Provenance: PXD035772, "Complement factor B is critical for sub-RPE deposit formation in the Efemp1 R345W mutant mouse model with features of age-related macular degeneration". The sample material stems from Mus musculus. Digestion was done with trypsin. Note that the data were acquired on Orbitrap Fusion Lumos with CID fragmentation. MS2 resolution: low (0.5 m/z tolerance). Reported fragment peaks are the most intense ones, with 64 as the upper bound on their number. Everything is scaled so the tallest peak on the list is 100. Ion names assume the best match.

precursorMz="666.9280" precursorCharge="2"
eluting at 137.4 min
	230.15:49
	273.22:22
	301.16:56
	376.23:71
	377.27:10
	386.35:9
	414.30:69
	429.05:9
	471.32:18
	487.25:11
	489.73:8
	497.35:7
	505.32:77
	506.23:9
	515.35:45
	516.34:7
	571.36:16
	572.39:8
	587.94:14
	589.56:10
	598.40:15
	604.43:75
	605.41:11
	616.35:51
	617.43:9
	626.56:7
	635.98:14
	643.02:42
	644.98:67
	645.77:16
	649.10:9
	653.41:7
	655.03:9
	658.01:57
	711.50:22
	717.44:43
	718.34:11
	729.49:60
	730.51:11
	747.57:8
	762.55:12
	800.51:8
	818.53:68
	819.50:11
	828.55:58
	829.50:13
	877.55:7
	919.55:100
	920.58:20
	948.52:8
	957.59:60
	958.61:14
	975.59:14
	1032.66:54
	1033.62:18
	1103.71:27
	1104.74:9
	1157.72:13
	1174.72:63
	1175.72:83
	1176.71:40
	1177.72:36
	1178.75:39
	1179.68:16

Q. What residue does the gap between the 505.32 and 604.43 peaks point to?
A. The distance between the peaks is 99.11, which fits the residue mass of valine (V), 99.07.

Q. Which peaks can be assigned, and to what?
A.
y1 +K(tmt) 376.23
y2 +E 505.32
y3 +V 604.43
y4 +L 717.44
y5 +T 818.53
y6 +T 919.55
y7 +L 1032.66
b1 +(tmt)-A 301.16
b2 +L 414.30
b3 +T 515.35
b4 +T 616.35
b5 +L 729.49
b6 +V 828.55
b7 +E 957.59
b3-H2O 497.35
b4-H2O 598.40
b5-H2O 711.50
a1 273.22
a2 386.35
a3 or y2-H2O 487.25
y5-H2O or a6 800.51
parent-H2O^2 658.01
y1 13C 377.27
y2 13C 506.23
b3 13C 516.34
y3 13C 605.41
b4 13C 617.43
y4 13C 718.34
b5 13C 730.51
y5 13C 819.50
b6 13C 829.50
y6 13C 920.58
b7 13C 958.61
y7 13C 1033.62

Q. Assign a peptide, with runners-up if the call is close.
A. (tmt)-ALTTLVEK(tmt)
Reliability: confident

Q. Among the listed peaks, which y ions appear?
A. y1, y2, y3, y4, y5, y6 and y7.